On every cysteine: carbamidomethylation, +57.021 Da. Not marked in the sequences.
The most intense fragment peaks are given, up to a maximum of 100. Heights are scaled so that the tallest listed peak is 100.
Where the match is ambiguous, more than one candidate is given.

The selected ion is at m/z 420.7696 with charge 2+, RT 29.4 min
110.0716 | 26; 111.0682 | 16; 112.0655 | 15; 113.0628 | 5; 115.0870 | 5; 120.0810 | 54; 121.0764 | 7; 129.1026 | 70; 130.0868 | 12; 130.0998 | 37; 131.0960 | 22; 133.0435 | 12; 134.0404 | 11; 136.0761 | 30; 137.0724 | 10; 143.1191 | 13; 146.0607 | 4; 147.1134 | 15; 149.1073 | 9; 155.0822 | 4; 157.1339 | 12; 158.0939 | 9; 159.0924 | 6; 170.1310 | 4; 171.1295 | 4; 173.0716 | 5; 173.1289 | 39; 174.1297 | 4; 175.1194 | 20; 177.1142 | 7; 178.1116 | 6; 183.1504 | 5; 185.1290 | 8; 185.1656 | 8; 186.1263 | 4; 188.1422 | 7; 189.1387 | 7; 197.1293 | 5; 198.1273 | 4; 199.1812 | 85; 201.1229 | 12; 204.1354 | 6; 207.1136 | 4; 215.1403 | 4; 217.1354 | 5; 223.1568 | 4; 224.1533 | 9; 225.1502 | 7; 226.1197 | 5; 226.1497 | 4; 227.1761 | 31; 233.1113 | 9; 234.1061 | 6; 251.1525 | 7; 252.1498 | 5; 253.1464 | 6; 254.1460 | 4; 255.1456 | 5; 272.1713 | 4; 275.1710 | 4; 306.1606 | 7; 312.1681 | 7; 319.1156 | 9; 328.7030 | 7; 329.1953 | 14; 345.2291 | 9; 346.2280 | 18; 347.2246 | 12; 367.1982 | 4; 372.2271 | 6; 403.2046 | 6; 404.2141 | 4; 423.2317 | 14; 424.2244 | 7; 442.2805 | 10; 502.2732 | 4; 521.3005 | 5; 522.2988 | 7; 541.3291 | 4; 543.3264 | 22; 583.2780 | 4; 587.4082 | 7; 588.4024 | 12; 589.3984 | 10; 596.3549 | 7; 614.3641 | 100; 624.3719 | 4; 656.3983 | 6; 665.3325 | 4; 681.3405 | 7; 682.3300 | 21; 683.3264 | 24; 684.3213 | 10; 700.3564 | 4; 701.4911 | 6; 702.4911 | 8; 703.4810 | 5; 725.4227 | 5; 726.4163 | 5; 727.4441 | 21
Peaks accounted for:
y(1) +R	175.1194
y(2) +P	272.1713
y(3) +G	329.1953
y(4) +L	442.2805
y(5) +T	543.3264
y(6) +A	614.3641
y(7) +L	727.4441
b(2) +LL	227.1761
y(1)-NH3	158.0939
y(2)-NH3	255.1456
y(3)-NH3	312.1681
y(6)-H2O	596.3549
a(2)	199.1812
Sequence: LLATLGPR
Assignment confidence: firm
Modifications: none
Molecular formula: C38H69N11O10
Theoretical neutral mass: 839.5229 Da
Error: +2.1 ppm
Backbone bonds with an ion: 7 of 7

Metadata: The sample was taken from Arabidopsis thaliana. Sample conditions: strain: Col-0; genotype: wild type; treatment: 15N metabolic labelling. For digestion, trypsin was used. Spectra were recorded on Orbitrap Exploris 240 using HCD fragmentation.